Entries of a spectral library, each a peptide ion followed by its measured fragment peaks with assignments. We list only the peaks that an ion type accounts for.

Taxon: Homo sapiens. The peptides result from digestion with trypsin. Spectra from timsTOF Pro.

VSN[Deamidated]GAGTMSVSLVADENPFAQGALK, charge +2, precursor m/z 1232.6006
388.255	37	y4
412.182	18	b5-H2O
516.317	15	y5
587.353	15	y6
588.263	16	b7
701.290	24	b8-H2O
719.306	19	b8
806.345	42	b9
831.476	49	y8
887.391	10	b10-H2O
905.401	45	b10
992.424	12	b11
1018.003	17	y20 2+
1082.043	24	y22 2+
1139.539	14	y23 2+
1140.047	26	y23 2+ isotope
1186.558	10	b13-H2O
1189.585	35	y11
1204.579	54	b13
1223.586	11	precursor-H2O 2+
1224.099	37	precursor-NH3 2+
1260.617	100	y12
1275.622	17	b14
1359.681	47	y13
1559.804	57	y15
Match probability: 90%

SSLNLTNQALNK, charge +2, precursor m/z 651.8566
261.153	5	y2
270.141	6	b3-H2O
374.239	12	y3
385.175	7	b4-NH3
402.196	20	b4
445.277	12	y4
498.257	10	b5-NH3
515.284	13	b5
556.316	10	y5-NH3
564.827	6	y10 2+
573.332	10	y5
616.328	5	b6
643.335	14	precursor-NH3 2+
670.345	6	y6-NH3
687.380	35	y6
771.396	6	y7-NH3
788.425	100	y7
841.399	8	b8-NH3
901.512	28	y8
998.522	11	y9-NH3
1015.552	35	y9
1128.631	8	y10
Match probability: 99%